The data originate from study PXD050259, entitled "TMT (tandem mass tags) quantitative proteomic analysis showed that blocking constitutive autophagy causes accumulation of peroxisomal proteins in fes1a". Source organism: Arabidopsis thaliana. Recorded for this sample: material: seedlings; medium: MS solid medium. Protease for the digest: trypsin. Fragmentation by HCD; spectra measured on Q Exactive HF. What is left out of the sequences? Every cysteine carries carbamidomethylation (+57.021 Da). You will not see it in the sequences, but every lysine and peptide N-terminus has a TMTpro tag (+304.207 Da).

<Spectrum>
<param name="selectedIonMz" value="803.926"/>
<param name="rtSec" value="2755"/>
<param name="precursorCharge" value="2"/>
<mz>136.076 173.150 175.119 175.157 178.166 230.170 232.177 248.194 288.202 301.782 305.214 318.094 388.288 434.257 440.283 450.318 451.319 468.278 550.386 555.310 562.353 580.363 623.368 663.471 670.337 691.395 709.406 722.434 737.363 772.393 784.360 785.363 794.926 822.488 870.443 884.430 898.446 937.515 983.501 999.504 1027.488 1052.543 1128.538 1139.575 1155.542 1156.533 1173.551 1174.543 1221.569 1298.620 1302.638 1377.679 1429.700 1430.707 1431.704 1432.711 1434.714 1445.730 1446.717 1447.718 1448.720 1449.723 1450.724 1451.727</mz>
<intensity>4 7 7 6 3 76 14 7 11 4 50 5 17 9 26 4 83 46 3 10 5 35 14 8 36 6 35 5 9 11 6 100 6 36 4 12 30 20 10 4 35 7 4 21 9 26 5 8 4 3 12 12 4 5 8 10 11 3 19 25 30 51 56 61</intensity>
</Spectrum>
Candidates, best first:
* YSDDIEEK [very high]
Monoisotopic mass: 1605.8383 Da
Backbone bonds with an ion: 7 of 7
From protein: Uncharacterized protein (At2g36885, A0A178VR20)
Organism: Arabidopsis thaliana
Residues the ladder does not order: none
Peak labels: imm. Y 136.076, cleaved tag 305.214, internal-SDD 318.094, a1 440.283, y1 451.319, b1 468.278, b2 555.310, y2-18 562.353, y2 580.363, b3 670.337, y3-18 691.395, y3 709.406, b4 785.363, prec-18^2 794.926, y4 822.488, b5 898.446, y5 937.515, b6 1027.488, y6 1052.543, a7 1128.538, y7 1139.575, b7 1156.533